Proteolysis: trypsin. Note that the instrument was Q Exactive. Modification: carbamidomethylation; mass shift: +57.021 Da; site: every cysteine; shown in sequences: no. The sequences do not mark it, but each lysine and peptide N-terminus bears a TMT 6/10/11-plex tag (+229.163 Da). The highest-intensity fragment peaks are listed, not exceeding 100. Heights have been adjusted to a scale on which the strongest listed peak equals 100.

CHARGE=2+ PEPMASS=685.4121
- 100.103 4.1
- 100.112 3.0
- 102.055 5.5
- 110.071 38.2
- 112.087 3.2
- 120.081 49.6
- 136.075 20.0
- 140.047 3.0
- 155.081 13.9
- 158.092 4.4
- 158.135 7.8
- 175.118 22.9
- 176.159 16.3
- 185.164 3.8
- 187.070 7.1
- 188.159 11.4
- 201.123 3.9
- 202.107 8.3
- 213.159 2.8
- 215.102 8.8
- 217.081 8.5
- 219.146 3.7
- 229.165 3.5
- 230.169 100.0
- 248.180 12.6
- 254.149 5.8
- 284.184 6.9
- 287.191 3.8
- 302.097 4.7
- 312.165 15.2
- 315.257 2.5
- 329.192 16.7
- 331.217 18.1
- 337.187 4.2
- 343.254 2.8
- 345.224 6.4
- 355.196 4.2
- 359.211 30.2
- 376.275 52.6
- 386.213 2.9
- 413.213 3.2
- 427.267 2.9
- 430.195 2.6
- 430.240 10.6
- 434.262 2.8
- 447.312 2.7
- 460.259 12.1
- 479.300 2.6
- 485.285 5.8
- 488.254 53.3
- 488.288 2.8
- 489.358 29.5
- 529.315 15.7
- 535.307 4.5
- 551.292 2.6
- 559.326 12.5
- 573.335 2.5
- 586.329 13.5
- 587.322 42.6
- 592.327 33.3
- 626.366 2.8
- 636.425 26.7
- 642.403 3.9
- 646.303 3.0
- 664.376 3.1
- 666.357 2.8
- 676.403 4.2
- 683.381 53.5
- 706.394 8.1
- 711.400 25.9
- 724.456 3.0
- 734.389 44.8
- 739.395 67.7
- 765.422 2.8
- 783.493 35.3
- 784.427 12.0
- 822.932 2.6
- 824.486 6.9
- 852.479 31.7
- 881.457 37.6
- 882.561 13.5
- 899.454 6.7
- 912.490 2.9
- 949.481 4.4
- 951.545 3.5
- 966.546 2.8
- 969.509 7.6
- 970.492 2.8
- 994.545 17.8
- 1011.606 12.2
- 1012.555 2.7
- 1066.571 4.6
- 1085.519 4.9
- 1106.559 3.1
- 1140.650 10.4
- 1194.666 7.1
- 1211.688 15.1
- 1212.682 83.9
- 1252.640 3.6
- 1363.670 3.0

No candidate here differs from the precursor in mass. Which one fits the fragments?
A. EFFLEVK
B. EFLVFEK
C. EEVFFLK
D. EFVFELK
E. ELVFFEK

C - EEVFFLK. Matched fragment ions of the b and y series: 4 for A, 4 for B, 12 for C, 6 for D and 4 for E.

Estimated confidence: 0.99
Peak assignments:
mz,ion
230.169,intact tag
488.254,b2
376.275,y1
120.081,immonium F
734.389,b4
587.322,b3
881.457,b5
783.493,y4
359.211,b1
489.358,y2
636.425,y3
331.217,a1
994.545,b6
882.561,y5
559.326,a3
1011.606,y6
460.259,a2
706.394,a4
102.055,immonium E
676.403,prec-H2O^2
966.546,a6